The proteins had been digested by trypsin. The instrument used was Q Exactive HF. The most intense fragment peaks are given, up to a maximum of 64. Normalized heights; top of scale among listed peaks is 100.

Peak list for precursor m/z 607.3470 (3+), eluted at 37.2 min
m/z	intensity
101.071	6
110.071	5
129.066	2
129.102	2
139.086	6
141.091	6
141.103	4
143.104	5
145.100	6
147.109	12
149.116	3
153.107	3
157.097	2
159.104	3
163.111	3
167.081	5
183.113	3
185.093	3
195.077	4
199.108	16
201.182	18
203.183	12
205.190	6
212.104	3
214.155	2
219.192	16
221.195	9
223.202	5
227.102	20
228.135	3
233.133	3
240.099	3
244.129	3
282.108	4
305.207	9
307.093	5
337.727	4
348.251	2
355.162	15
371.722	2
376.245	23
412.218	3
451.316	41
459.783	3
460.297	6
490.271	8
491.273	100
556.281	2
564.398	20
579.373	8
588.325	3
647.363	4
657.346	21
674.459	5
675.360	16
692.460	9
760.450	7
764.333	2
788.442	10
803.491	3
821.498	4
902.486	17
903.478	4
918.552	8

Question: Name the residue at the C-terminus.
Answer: Lysine (K)

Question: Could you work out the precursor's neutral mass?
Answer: With 1.00728 as the proton mass, (m/z − 1.00728) × 3 = 1819.019 Da.

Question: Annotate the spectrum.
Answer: y1 +K(+304.21) = 451.316, y2 +L = 564.398, y3 +Q = 692.460, y4 +E = 821.498, y5 +P = 918.552, y5²⁺ = 459.783, b1 +(+304.21)-A = 376.245, b2 +D = 491.273, b3 +P = 588.325, b4 +S = 675.360, b5 +L = 788.442, b6 +N = 902.486, y4-H2O = 803.491, b4-H2O = 657.346, a1 = 348.251, a4 = 647.363, a5 = 760.450, internal PS-CO = 157.097, internal PS-H2O = 167.081, internal PS = 185.093, internal PE-CO = 199.108, internal NP = 212.104, internal PE = 227.102, internal LN = 228.135, internal PEQ = 355.162, internal PSLN = 412.218, immonium Q = 101.071

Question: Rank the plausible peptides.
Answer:
1) (+304.21)-ADPSLNPEQLK(+304.21) | very high, 99%

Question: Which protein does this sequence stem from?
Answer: F-BAR domain-containing protein (A0A8C2N9U1), residues 178 to 188 (shared; other genes: 4).

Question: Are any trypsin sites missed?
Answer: Count: 0.

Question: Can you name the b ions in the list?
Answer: b1, b2, b3, b4, b5 and b6.